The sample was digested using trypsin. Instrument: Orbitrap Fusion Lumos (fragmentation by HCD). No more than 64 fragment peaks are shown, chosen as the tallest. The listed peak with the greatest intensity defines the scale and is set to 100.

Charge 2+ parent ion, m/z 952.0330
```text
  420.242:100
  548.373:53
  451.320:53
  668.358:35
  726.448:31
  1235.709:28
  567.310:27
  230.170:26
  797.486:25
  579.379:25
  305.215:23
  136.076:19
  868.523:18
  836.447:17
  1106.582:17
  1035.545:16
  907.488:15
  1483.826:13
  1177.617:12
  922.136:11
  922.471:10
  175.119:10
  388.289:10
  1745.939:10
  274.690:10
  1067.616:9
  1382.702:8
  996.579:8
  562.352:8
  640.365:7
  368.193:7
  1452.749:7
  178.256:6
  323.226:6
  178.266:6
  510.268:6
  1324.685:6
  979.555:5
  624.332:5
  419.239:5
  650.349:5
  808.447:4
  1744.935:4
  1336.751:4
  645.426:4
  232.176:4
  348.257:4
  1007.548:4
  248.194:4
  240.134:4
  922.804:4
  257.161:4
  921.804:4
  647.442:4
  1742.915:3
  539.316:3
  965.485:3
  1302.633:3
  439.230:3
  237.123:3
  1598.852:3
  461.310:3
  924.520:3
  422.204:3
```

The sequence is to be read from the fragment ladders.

The precursor has m/z 952.0330 and charge 2+, which gives a neutral mass of 1902.051 Da.

The y-ion series, read from the C-terminus, with a start of 19.018 (water plus a proton):
y1 451.320: +432.302 = K(+304.21)
y2 579.379: +128.059 = Q
y3 726.448: +147.069 = F
y4 797.486: +71.038 = A
y5 868.523: +71.037 = A
y6 996.579: +128.056 = Q
y7 1067.616: +71.037 = A
y9 1235.709: +168.093 = perhaps A + P (order unknown)
y10 1336.751: +101.042 = T
y11 1483.826: +147.075 = F
What is left from the last y ion to MH+: 419.23 = D with the terminal +304.21

b ions in order from the N-terminus, measured from a proton (1.007):
b1 420.242: +419.235 = D with the terminal +304.21
b2 567.310: +147.068 = F
b3 668.358: +101.048 = T
b5 836.447: +168.089 = perhaps A + P (order unknown)
b6 907.488: +71.041 = A
b7 1035.545: +128.057 = Q
b8 1106.582: +71.037 = A
b9 1177.617: +71.035 = A
b10 1324.685: +147.068 = F
b11 1452.749: +128.064 = Q
Final b -> MH+ less water: 432.30 = K(+304.21)

The steps fix (+304.21)-DFT{168.089}AQAAFQK(+304.21), where a mass stands for residues that they leave open.

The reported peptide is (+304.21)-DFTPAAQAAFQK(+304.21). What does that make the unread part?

The gap of 168.089 is PA, calculated 168.090.
Total: 1902.050 Da calculated, 1902.051 Da from the precursor.

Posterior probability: 99%
Peaks accounted for:
PAA internal 240.134
cleaved tag 305.215
PAAQ internal 368.193
b1 420.242
PAAQA internal 439.230
y1 451.320
PAAQAA internal 510.268
a2 539.316
y2-NH3 562.352
b2 567.310
y2 579.379
a3 640.365
b3-H2O 650.349
b3 668.358
y3 726.448
y4 797.486
b5 836.447
y5 868.523
b6 907.488
y6-NH3 979.555
y6 996.579
a7 1007.548
b7 1035.545
y7 1067.616
b8 1106.582
b9 1177.617
y9 1235.709
b10 1324.685
y10 1336.751
b11 1452.749
y11 1483.826